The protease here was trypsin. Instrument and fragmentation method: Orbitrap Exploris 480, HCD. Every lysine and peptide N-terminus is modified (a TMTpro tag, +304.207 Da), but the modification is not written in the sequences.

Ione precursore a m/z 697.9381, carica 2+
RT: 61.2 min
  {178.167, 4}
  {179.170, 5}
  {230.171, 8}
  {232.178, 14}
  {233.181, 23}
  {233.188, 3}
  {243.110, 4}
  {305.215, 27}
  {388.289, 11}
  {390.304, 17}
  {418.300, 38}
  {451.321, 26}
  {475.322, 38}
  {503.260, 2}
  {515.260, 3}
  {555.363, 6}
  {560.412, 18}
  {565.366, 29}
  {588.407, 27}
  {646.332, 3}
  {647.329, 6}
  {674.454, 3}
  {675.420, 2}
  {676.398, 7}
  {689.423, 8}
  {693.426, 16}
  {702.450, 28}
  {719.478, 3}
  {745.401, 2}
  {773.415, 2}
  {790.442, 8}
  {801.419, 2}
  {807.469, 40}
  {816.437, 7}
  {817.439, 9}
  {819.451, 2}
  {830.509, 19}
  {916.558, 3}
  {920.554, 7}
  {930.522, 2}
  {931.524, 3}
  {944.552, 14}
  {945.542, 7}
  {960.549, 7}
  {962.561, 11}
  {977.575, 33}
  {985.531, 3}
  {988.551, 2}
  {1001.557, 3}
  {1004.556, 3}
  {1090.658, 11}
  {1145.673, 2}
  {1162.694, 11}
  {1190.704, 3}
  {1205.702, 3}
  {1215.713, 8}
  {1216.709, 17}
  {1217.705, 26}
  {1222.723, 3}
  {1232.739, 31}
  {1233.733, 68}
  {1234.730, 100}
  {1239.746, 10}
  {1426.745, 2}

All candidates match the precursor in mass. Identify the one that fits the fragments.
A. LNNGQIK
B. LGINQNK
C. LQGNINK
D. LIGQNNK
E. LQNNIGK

Option B: LGINQNK. The b and y ion matches total 4 for A, 12 for B, 6 for C, 8 for D and 4 for E.

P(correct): 99%
Annotated peaks:
807.469	y4
475.322	b2
418.300	b1
977.575	y6
565.366	y2
702.450	b4
588.407	b3
305.215	cleaved tag
451.321	y1
830.509	b5
560.412	a3
390.304	a1
693.426	y3
944.552	b6
790.442	y4-17
689.423	p-17^2
920.554	y5
960.549	y6-17
676.398	y3-17
243.110	int(NQ)
916.558	a6
674.454	a4